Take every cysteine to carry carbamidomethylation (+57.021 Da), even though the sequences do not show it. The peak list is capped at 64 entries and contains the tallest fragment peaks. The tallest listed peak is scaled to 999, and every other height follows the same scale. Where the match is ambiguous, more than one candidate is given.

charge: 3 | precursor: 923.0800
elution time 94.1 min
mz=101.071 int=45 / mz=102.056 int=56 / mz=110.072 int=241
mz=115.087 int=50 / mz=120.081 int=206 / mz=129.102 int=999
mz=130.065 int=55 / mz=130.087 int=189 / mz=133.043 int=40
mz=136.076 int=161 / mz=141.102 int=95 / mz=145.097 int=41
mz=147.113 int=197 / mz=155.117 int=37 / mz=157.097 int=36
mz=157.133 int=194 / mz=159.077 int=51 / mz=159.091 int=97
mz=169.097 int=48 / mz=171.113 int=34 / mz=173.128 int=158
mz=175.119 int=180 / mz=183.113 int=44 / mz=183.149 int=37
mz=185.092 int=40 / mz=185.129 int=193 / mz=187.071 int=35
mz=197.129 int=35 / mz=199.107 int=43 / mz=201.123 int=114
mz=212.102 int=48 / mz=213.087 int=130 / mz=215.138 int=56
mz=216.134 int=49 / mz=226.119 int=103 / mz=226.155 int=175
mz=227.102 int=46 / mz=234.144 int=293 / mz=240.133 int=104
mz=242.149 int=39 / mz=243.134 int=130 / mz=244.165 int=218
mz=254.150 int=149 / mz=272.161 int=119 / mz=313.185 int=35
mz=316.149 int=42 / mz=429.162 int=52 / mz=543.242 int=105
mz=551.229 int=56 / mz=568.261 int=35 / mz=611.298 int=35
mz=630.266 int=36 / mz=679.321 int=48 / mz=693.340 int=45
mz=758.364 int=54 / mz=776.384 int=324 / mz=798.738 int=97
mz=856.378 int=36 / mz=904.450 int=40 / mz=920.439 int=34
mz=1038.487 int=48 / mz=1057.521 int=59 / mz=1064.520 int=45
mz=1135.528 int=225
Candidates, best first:
#1 LASIDEKNWPSDEM[+15.9949]PDFPKSDDSK (probable)
Mods: oxidation on M14
Formula: C119H179N29O45S
Calculated mass: 2766.2331 Da
Precursor mass error: -5.4 ppm
Explained intensity: 71%
Protein match: Rho GTPase-activating protein 1 (ARHGAP1, Q07960)
Species: Homo sapiens
Peak assignments:
m/z 102.056: imm(E)
m/z 120.081: imm(F)
m/z 129.102: y1-H2O
m/z 130.087: y1-NH3
m/z 147.113: y1
m/z 157.097: internal PS-CO
m/z 157.133: a2
m/z 159.077: internal AS
m/z 159.091: imm(W)
m/z 173.128: internal SI-CO
m/z 183.113: internal SI-H2O
m/z 185.092: internal PS
m/z 185.129: b2
m/z 201.123: internal SI
m/z 213.087: internal PD
m/z 216.134: y2-H2O
m/z 226.155: internal PK
m/z 234.144: y2
m/z 244.165: a3
m/z 254.150: b3-H2O
m/z 272.161: b3
m/z 313.185: internal PKS
m/z 316.149: internal SID
m/z 429.162: internal PSDE
m/z 543.242: internal PKSDD
m/z 551.229: y5
m/z 568.261: y10^2
m/z 611.298: b6-H2O
m/z 679.321: y6
m/z 758.364: y7-H2O
m/z 776.384: y7
m/z 856.378: b15-H2O^2
m/z 1038.487: y9
m/z 1057.521: b9
m/z 1135.528: y10

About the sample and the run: Sample from Homo sapiens. Recorded for this sample: material: primary fibroblasts; treatment: interleukin 1-beta; extract: cytoplasmic fraction; method: Q Exactive, data-dependent, label-free. Proteolytic enzyme: trypsin. Frag. method: HCD.